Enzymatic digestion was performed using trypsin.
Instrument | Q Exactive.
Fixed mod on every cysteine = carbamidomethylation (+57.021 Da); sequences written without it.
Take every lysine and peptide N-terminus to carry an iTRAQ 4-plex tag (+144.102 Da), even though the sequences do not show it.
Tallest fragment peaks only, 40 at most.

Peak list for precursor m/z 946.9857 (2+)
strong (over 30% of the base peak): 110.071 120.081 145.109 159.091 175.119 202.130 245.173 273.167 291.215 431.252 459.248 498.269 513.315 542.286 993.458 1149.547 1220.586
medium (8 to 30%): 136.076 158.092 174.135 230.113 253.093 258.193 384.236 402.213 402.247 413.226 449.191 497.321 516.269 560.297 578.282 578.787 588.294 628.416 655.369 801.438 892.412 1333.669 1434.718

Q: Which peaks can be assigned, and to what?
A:
mz,ion
542.286,b4-18
273.167,b2
175.119,y1
145.109,intact tag
431.252,a3
1149.547,y11
1220.586,y12
245.173,a2
459.248,b3
202.130,b1
993.458,y9
159.091,imm W
560.297,b4
1333.669,y13
1434.718,y14
158.092,y1-17
892.412,y8
449.191,y4
655.369,b5-18
801.438,b7
174.135,a1

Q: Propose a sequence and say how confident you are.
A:
1. GAWTLAGVTSWGLGCGR (prob. 0.99)

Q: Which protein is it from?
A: Ovochymase-2 (Ovch2, Q7M761), residues 251 to 267.

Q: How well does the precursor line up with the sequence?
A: +4.4 ppm, based on a calculated m/z of 946.9815.

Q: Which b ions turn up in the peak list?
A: b1, b2, b3, b4 and b7.